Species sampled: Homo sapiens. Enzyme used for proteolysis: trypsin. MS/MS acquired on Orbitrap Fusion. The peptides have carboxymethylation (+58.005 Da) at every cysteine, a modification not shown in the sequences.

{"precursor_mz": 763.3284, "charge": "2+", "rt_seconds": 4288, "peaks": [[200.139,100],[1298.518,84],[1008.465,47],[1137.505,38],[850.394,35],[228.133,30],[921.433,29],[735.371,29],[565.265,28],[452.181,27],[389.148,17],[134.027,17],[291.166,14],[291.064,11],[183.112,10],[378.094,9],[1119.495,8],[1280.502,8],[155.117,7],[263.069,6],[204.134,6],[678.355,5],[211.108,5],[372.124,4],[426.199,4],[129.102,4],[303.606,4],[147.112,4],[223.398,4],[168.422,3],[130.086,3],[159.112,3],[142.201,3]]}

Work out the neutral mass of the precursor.
1524.642 Da, i.e. (m/z − 1.00728) × 2.

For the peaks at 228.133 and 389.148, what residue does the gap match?
Peak-to-peak difference 161.015; matches cysteine (C) with carboxymethylation, residue mass 161.015.

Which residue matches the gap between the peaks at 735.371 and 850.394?
The difference is 115.023, which corresponds to aspartate (D), residue mass 115.027.

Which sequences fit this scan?
NLCESADGILCSGK (0.99)

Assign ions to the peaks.
147.112 -> y1, 204.134 -> y2, 291.166 -> y3, 452.181 -> y4, 565.265 -> y5, 678.355 -> y6, 735.371 -> y7, 850.394 -> y8, 921.433 -> y9, 1008.465 -> y10, 1137.505 -> y11, 1298.518 -> y12, 228.133 -> b2, 389.148 -> b3, 129.102 -> y1-H2O, 130.086 -> y1-NH3, 1119.495 -> y11-H2O, 1280.502 -> y12-H2O, 211.108 -> b2-NH3, 372.124 -> b3-NH3, 200.139 -> a2, 263.069 -> int. CE-CO, 291.064 -> int. CE, 378.094 -> int. CES

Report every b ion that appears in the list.
b2 and b3.

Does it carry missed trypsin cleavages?
None were missed.

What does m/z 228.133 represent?
At m/z 228.133: b2, corresponding to the first 2 residues (NL), charge 1+.

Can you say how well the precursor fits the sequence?
The theoretical value, m/z 763.3291, yields a relative error of -0.9 ppm.